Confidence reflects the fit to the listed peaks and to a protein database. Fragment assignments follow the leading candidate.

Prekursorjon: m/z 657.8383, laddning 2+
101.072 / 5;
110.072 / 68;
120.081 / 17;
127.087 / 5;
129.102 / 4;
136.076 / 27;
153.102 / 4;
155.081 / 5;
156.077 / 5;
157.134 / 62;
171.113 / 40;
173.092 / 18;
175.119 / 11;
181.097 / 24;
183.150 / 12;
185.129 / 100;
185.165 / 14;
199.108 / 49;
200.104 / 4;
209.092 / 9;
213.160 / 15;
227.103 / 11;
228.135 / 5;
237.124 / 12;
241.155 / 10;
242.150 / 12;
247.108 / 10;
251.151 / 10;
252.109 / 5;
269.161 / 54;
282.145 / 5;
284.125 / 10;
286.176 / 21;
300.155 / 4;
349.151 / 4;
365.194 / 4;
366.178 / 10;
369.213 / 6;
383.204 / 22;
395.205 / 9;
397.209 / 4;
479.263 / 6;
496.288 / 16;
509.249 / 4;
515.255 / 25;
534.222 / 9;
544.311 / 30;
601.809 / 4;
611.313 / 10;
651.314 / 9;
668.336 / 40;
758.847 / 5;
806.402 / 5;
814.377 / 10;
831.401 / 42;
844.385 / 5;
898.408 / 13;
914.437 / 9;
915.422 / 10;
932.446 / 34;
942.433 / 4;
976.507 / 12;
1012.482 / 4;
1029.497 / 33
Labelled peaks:
mz,ion
185.129,b2
110.072,H immonium
157.134,a2
269.161,y2
199.108,int. TP
831.401,y7
668.336,y6
171.113,int. TP-28
932.446,y8
1029.497,y9
136.076,Y immonium
515.255,y9^2
181.097,int. TP-18
383.204,y3
286.176,b3
173.092,int. AT
496.288,y4
915.422,y8-17
251.151,y2-18
611.313,y5
814.377,y7-17
366.178,y3-17
651.314,y6-17
534.222,int. PTYGD
914.437,y8-18
479.263,y4-17
252.109,int. NH
228.135,int. LN
155.081,int. AT-18
282.145,int. TPT-18
1012.482,y9-17
300.155,int. TPT
365.194,y3-18
Proposed peptide: LATPTYGDLNHL (prob. 0.99)
Molecular formula: C59H91N15O19
Error: +0.4 ppm
Intensity explained: 74%
Bonds covered: 9 of 11
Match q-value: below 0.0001
Source protein: Tubulin beta-3 chain (TUBB3, Q13509)
Protein's organism: Homo sapiens
Measured neutral mass: 1313.662 Da
Termini: one end was not made by the enzyme
Residues the ladder does not order: L1-A2, H11-L12

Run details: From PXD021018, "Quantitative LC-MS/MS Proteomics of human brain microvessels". The sample material stems from Homo sapiens. Conditions of this sample: material: brain microvessels; extract: tryptic peptides (FASP). Digestion protease: trypsin. Fragment spectra were generated by HCD and measured on Q Exactive HF.